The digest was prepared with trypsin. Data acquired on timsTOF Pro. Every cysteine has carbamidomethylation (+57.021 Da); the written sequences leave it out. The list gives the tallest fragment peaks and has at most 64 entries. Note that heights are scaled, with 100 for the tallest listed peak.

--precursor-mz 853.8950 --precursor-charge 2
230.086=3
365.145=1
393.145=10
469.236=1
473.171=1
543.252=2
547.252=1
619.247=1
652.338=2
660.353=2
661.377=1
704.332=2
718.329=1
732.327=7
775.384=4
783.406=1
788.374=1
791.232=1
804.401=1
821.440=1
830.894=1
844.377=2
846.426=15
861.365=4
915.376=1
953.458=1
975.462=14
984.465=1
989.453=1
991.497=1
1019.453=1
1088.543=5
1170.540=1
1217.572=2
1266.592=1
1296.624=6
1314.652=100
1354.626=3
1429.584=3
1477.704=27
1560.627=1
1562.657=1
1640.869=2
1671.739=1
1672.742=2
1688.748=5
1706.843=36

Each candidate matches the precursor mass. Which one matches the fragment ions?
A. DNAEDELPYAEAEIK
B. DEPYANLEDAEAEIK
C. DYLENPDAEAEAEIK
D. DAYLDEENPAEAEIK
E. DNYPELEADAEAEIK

DNYPELEADAEAEIK, option E. How many b and y ions match? 2 for A, 2 for B, 3 for C, 1 for D and 12 for E.

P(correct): 99%
Peak assignments: y12 at 1314.652, y13 at 1477.704, y8 at 846.426, y9 at 975.462, b3 at 393.145, b6 at 732.327, y12-H2O at 1296.624, y10 at 1088.543, b7 at 861.365, y7 at 775.384, b13-H2O at 1429.584, y11 at 1217.572, y6 at 660.353, b4-NH3 at 473.171, b8-NH3 at 915.376, a3 at 365.145, b5 at 619.247